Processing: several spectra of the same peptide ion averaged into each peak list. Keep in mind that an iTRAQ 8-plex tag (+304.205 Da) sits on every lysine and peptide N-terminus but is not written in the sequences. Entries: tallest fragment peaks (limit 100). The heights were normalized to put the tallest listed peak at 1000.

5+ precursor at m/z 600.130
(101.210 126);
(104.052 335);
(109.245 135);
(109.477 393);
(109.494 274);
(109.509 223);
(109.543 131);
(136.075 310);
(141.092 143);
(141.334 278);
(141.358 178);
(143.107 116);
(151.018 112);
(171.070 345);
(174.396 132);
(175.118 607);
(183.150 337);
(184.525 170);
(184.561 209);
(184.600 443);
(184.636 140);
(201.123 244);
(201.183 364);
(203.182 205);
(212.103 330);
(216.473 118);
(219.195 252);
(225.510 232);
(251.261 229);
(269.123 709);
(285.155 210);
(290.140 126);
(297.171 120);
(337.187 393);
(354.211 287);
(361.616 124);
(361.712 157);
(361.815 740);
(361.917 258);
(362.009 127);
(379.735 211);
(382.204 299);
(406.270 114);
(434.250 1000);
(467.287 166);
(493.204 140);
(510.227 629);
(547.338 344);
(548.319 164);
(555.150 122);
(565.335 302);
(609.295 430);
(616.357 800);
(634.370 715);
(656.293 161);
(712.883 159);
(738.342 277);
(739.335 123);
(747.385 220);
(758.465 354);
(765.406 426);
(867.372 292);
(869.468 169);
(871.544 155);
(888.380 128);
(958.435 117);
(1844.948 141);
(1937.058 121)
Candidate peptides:
#1 EISMPNGLLPLKDIEEVGYDR | almost certain
Mods: only the fixed ones | Matched intensity: 47% | Order not fixed by the main ion series: P5-L9, P10-I14, G18-Y19
Ions assigned: y1 (175.118) | y2 (290.140) | y4 (510.227) | y5 (609.295) | y6 (738.342) | y7 (867.372) | y12²⁺ (869.468) | b1 (434.250) | b2 (547.338) | b3 (634.370) | b4 (765.406) | y4-NH3 (493.204) | b3-H2O (616.357) | b4-H2O (747.385) | a1 (406.270) | internal-PNG (269.123) | internal-NGL (285.155) | internal-PNGL (382.204) | internal-PLKD (758.465) | internal-PLKDI (871.544) | imm(M) (104.052) | imm(Y) (136.075) | y6 isotope (739.335)

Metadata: Organism of origin: Arabidopsis thaliana. MS2 fragmentation method: HCD.